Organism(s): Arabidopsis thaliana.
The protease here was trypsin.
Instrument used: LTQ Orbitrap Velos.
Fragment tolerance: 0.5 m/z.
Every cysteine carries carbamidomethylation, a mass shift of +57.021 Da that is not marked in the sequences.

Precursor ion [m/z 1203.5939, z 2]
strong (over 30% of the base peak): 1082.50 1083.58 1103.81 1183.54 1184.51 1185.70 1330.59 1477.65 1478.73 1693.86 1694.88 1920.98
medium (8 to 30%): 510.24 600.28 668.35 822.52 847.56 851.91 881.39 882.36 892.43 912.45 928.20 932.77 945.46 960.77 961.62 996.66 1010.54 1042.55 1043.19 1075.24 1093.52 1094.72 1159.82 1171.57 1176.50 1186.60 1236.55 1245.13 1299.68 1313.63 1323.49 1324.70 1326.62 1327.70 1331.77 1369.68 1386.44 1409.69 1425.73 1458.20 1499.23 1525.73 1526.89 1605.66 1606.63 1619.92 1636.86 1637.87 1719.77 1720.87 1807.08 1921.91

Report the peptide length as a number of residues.
It contains 22 residues.

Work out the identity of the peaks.
510.24 is y4, 600.28 is b6, 847.56 is y15++, 881.39 is y7, 882.36 is y7 13C, 932.77 is y17++, 1010.54 is y19++, 1093.52 is y9-H2O, 1103.81 is y20++, 1326.62 is y11, 1327.70 is y11 13C, 1425.73 is y12, 1525.73 is b15, 1526.89 is b15 13C, 1636.86 is y14, 1637.87 is y14 13C, 1693.86 is y15, 1694.88 is y15 13C, 1920.98 is y18, 1921.91 is y18 13C

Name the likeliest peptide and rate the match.
1. SLWVGGIGPNVSKDDLEEEFSK, 99%

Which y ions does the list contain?
y4, y7, y11, y12, y14, y15, y17, y18, y19 and y20.

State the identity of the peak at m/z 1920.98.
m/z 1920.98 is y18: the last 18 residues (GGIGPNVSKDDLEEEFSK), charge 1+.

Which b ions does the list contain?
b6 and b15.